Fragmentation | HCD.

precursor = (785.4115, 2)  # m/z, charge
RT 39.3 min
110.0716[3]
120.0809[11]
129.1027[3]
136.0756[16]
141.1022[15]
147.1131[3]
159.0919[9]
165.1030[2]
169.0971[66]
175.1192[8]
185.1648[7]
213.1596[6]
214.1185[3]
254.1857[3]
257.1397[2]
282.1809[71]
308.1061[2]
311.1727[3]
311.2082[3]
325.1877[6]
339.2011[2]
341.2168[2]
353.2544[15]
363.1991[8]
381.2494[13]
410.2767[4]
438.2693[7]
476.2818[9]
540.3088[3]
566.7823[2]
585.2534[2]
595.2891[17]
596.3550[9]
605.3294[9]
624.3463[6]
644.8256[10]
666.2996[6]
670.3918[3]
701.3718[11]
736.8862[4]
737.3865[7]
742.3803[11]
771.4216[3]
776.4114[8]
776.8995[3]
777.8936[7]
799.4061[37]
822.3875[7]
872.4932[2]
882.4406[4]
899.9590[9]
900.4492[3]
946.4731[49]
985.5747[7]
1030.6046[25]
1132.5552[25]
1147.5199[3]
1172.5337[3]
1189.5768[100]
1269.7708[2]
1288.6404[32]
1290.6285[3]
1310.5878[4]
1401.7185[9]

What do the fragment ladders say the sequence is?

Given a precursor m/z of 785.4115 and a charge of 2+, the neutral mass equals 1568.808 Da.

The y series goes from the C-terminus, and its starting value is water plus a proton (19.018):
y1 175.1192: +156.1014 = R
y3 363.1991: +188.0799 = maybe G + M, or S + T; order not shown
y4 476.2818: +113.0827 = L/I
y5 605.3294: +129.0476 = E
y6 742.3803: +137.0509 = H
y7 799.4061: +57.0258 = G
y8 946.4731: +147.0670 = F
y9 1132.5552: +186.0821 = W
y10 1189.5768: +57.0216 = G
y11 1288.6404: +99.0636 = V
y12 1401.7185: +113.0781 = L/I
Remainder from the last y ion to MH+: 168.10 = maybe A + P; order not shown

Series: b; read from: N-terminus; start: a proton (1.007):
b2 169.0971: +168.0898 = maybe A + P; order not shown
b3 282.1809: +113.0838 = L/I
b4 381.2494: +99.0685 = V
b5 438.2693: +57.0199 = G
b6 624.3463: +186.0770 = W
b7 771.4216: +147.0753 = F

Combined: <gap 168.0898>LVGWFGHEL<gap 188.0799>R. These steps give only the mass of each gap. L stands for leucine or isoleucine, which have the same mass.

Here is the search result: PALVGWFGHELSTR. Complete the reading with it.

PA accounts for the 168.0898 gap (calc. 168.090).
ST accounts for the 188.0799 gap (calc. 188.080).
Peptide mass: 1568.810 Da (calculated).

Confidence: 99%
Matched peaks: 110.0716 (imm. H), 120.0809 (imm. F), 141.1022 (a2), 159.0919 (imm. W), 169.0971 (b2), 175.1192 (y1), 185.1648 (int. LV-CO), 213.1596 (int. LV), 254.1857 (a3), 282.1809 (b3), 341.2168 (int. ALVG), 353.2544 (a4), 363.1991 (y3), 381.2494 (b4), 410.2767 (a5), 438.2693 (b5), 476.2818 (y4), 566.7823 (y9^2+), 595.2891 (y10^2+), 596.3550 (a6), 605.3294 (y5), 624.3463 (b6), 644.8256 (y11^2+), 701.3718 (y12^2+), 736.8862 (y13^2+), 742.3803 (y6), 771.4216 (b7), 776.4114 (parent-H2O^2+), 776.8995 (parent-NH3^2+), 799.4061 (y7), 946.4731 (y8), 1132.5552 (y9), 1189.5768 (y10), 1288.6404 (y11), 1401.7185 (y12)